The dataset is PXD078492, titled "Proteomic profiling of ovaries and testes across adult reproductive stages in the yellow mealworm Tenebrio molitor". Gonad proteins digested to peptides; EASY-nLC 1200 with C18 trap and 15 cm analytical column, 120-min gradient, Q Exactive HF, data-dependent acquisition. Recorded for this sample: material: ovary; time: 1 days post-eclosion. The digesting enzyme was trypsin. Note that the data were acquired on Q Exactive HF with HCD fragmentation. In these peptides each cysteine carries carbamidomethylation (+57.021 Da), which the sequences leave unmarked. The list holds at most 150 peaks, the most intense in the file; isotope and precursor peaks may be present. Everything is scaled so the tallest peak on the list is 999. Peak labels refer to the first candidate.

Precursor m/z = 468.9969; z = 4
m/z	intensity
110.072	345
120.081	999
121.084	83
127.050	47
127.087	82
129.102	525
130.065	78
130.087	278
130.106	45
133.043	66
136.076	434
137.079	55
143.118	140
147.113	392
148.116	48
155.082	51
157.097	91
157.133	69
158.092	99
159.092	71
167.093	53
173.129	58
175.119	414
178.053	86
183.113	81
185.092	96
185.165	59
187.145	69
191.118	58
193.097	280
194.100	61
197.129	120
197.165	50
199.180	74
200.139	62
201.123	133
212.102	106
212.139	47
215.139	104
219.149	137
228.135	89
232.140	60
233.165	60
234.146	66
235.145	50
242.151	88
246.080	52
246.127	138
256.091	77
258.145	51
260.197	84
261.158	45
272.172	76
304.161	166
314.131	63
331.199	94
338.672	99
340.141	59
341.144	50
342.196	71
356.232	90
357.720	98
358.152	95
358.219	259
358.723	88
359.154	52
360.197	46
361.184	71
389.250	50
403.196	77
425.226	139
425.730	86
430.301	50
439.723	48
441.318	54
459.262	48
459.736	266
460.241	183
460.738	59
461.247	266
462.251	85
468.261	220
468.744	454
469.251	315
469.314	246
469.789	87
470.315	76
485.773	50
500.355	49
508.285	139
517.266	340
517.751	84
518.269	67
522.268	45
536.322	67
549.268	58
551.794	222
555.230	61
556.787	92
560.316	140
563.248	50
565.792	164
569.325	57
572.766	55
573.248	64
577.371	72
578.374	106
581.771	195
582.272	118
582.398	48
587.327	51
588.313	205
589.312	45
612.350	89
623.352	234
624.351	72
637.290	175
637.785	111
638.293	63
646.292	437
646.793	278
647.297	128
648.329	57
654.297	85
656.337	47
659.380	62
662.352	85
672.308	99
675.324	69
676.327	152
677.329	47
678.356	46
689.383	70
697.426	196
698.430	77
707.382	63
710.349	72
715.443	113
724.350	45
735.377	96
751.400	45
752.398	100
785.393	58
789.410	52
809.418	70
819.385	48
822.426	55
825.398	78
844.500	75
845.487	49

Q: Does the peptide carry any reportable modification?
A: No, none.

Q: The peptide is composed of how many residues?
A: Number of residues: 15.

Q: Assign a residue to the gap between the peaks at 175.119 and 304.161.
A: The observed gap, 129.042, agrees with the residue mass of glutamate (E), 129.043.

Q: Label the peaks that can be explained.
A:
m/z 646.292: y10 2+
m/z 175.119: y1
m/z 646.793: y10 2+ M+1
m/z 459.736: y7 2+
m/z 581.771: y9 2+
m/z 460.241: y7 2+ M+1
m/z 637.290: y10-H2O 2+
m/z 304.161: y2
m/z 647.297: y10 2+ M+2
m/z 582.272: y9 2+ M+1
m/z 158.092: y1-NH3
m/z 338.672: y5 2+
m/z 356.232: b3
m/z 403.196: y6 2+
m/z 460.738: y7 2+ M+2
m/z 549.268: y13 3+
m/z 572.766: y9-H2O 2+
m/z 582.398: b5

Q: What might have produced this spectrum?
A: {"KVQLIEEDLERSEER": 0.99}
Probable co-eluting peptide: GYHFGLIK, 2+, precursor 467.76. Ions: y1 147.113, y2 260.197, b3 358.152, y4 430.301, y5 577.371, b6 675.324